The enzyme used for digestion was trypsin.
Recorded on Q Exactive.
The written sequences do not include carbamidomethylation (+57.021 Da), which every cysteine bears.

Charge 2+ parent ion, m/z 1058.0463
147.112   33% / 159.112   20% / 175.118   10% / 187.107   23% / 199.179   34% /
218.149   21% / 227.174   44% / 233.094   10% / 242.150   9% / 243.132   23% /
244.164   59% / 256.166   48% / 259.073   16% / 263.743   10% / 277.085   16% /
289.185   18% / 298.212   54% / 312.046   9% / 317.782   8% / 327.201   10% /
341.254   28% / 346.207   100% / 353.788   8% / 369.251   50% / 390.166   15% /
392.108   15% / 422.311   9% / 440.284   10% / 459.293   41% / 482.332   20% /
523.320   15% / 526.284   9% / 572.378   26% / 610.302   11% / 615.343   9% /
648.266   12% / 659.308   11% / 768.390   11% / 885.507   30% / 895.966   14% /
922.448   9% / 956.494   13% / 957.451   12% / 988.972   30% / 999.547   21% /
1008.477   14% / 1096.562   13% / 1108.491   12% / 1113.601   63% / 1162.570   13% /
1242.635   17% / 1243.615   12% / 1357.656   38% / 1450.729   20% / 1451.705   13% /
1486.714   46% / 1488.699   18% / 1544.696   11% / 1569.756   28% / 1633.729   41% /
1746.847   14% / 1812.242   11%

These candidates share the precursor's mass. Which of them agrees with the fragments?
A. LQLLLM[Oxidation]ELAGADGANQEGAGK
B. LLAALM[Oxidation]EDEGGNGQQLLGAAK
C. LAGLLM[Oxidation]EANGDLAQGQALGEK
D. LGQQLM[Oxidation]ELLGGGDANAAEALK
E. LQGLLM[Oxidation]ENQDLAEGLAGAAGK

(B)
Matched b and y ions by option: 2 for A, 18 for B, 3 for C, 1 for D and 3 for E.

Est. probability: 0.99
Peak identities:
  147.112 y1
  218.149 y2
  289.185 y3
  346.207 y4
  459.293 y5
  572.378 y6
  885.507 y9
  999.547 y10
  1113.601 y12
  1242.635 y13
  1357.656 y14
  1486.714 y15
  1633.729 y16
  1746.847 y17
  227.174 b2
  298.212 b3
  369.251 b4
  482.332 b5
  1096.562 y12-NH3
  199.179 a2
  341.254 a4
  242.150 QL internal
  256.166 LAA internal
  259.073 M[Oxidation]E-H2O internal
  277.085 M[Oxidation]E internal
  390.166 LM[Oxidation]E internal
  392.108 M[Oxidation]ED internal